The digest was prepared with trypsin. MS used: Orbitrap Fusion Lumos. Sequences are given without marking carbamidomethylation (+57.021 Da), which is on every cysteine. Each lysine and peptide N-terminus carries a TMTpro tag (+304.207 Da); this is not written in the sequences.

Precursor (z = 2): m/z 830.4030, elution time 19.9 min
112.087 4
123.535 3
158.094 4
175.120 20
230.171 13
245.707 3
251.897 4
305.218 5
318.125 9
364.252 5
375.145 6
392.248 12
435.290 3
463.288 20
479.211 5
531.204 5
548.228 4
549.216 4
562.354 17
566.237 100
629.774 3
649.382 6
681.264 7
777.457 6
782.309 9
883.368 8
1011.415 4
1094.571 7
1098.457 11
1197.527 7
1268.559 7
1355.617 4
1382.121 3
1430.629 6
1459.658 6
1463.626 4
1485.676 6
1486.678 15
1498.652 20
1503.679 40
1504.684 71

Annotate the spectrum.
imm(R-NH3): 112.087
y1-NH3: 158.094
y1: 175.120
whole tag: 305.218
y2-NH3: 318.125
a1: 364.252
y3-NH3: 375.145
b1: 392.248
a2: 435.290
b2: 463.288
y4: 479.211
y5-H2O: 548.228
y5-NH3: 549.216
b3: 562.354
y5: 566.237
b4: 649.382
y6: 681.264
b5: 777.457
y7: 782.309
y8: 883.368
y9: 1011.415
b8: 1094.571
y10: 1098.457
y11: 1197.527
y12: 1268.559
b12: 1485.676

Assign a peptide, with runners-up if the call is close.
SAVSQTTDSSGCR (0.99)